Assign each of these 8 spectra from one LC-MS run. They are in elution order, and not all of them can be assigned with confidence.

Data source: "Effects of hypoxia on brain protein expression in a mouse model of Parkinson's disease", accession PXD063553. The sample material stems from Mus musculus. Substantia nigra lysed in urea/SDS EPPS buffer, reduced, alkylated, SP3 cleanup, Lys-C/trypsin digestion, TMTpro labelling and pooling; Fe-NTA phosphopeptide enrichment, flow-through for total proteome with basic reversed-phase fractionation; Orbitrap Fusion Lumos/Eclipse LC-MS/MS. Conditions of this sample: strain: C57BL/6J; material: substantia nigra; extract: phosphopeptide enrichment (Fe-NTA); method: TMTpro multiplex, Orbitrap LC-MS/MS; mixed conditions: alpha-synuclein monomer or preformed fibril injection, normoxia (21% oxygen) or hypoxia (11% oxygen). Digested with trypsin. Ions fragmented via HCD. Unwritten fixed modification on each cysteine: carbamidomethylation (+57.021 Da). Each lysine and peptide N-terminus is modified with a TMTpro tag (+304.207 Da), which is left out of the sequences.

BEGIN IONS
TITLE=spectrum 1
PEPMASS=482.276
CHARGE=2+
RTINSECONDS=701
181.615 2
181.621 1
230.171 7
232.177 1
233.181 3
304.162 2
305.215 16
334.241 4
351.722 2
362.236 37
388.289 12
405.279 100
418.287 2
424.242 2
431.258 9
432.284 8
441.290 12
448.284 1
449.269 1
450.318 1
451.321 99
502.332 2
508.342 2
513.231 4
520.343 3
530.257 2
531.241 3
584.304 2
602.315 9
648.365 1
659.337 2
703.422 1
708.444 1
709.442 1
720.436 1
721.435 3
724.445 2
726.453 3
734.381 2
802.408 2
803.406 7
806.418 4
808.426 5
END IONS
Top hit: unassigned

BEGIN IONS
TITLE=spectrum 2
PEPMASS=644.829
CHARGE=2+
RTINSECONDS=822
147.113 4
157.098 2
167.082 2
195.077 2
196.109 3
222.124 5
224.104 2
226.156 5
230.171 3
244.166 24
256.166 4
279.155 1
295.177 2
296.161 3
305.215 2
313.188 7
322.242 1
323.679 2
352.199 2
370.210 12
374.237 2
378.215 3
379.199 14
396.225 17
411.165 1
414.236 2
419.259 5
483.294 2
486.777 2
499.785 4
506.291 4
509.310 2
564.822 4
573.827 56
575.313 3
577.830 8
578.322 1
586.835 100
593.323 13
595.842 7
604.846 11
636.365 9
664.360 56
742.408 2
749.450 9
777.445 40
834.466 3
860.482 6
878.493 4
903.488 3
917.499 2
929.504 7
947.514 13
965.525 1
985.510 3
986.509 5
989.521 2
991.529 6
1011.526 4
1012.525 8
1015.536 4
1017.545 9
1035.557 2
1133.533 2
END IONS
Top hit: no peptide assigned

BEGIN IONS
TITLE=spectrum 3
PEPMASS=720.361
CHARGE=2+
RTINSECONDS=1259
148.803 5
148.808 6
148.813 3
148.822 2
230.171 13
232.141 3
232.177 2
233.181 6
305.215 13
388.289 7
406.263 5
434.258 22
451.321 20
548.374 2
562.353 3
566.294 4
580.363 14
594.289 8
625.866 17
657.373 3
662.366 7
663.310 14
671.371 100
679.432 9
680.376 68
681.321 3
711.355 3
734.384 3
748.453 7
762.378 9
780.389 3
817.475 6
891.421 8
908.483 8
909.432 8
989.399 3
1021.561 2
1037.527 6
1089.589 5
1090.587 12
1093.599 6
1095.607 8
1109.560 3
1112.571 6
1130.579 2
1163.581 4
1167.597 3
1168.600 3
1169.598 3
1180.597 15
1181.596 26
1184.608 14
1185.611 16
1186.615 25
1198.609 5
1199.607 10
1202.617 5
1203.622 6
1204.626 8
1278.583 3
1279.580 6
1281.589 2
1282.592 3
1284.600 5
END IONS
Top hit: none found

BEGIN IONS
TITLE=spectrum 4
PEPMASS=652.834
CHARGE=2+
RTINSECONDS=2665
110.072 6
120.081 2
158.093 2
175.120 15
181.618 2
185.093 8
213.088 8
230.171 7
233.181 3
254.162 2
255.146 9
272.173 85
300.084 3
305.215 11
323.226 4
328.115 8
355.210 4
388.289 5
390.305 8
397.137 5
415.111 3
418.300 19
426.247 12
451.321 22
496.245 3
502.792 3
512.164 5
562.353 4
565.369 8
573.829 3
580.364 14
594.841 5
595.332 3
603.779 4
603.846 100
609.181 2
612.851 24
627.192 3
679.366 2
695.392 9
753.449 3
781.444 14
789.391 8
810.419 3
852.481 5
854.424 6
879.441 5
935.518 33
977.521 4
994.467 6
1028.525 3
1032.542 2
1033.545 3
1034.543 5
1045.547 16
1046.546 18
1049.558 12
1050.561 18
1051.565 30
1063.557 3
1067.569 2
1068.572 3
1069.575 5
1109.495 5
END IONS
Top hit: IFSEAT(ph)PR - 95%
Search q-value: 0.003
Protein match: NAD-dependent protein deacetylase sirtuin-2 (Sirt2, Q8VDQ8)
Taxon: Mus musculus
Fragment assignments: 120.08 [immonium F]; 158.09 [y1-NH3]; 175.12 [y1]; 254.16 [y2-H2O]; 255.15 [y2-NH3]; 272.17 [y2]; 305.22 [whole tag]; 355.21 [y3-H3PO4]; 390.31 [a1]; 418.30 [b1]; 426.25 [y4-H3PO4]; 565.37 [b2]; 603.85 [parent-H3PO4++]; 753.45 [a4]; 781.44 [b4]; 789.39 [y7-H3PO4]; 852.48 [b5]; 935.52 [b6-H3PO4]

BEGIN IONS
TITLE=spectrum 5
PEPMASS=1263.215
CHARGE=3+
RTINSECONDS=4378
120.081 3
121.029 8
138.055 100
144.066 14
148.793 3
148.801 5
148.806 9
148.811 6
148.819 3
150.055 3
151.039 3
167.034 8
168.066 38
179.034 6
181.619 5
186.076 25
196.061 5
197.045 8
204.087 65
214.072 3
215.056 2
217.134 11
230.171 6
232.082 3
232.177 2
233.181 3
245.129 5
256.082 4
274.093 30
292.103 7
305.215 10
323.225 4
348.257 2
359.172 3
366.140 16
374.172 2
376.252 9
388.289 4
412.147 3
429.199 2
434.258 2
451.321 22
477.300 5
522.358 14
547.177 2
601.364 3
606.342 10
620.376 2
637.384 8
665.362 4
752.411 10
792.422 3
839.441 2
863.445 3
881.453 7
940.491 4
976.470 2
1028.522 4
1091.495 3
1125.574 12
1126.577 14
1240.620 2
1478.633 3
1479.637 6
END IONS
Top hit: not identified

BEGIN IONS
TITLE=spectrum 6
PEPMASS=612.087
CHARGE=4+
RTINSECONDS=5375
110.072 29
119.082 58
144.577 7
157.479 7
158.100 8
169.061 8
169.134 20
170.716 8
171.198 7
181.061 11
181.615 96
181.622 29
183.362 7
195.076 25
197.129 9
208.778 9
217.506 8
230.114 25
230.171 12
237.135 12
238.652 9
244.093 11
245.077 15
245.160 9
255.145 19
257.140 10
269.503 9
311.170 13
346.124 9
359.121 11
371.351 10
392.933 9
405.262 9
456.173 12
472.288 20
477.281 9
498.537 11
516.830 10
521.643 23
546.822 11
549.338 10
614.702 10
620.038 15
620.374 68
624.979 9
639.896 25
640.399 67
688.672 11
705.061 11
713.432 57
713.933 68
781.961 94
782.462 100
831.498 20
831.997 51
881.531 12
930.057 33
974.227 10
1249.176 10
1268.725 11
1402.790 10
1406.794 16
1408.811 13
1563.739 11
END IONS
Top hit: unassigned

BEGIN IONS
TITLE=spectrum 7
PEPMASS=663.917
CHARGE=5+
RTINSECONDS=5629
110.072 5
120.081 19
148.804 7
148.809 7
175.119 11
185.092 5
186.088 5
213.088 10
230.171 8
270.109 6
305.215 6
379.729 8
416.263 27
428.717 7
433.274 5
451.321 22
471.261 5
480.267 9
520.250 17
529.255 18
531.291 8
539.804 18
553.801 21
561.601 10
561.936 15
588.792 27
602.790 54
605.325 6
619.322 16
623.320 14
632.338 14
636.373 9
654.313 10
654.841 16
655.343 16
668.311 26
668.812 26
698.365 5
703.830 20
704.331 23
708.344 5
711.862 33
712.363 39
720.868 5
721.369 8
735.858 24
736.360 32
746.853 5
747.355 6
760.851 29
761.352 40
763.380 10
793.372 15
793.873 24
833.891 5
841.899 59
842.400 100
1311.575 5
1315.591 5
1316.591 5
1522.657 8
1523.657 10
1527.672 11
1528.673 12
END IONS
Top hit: unknown

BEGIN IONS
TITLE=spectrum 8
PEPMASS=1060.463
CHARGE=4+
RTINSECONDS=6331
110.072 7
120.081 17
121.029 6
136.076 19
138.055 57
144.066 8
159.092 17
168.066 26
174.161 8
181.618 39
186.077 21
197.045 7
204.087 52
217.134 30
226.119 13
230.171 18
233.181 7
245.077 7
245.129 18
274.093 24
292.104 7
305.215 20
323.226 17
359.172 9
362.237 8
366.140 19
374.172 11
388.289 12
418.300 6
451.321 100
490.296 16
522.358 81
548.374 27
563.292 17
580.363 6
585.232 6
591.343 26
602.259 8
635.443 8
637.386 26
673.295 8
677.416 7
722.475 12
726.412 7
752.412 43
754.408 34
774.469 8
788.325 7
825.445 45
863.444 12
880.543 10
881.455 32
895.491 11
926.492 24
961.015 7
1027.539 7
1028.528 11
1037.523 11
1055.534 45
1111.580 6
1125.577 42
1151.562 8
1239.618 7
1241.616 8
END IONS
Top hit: no peptide assigned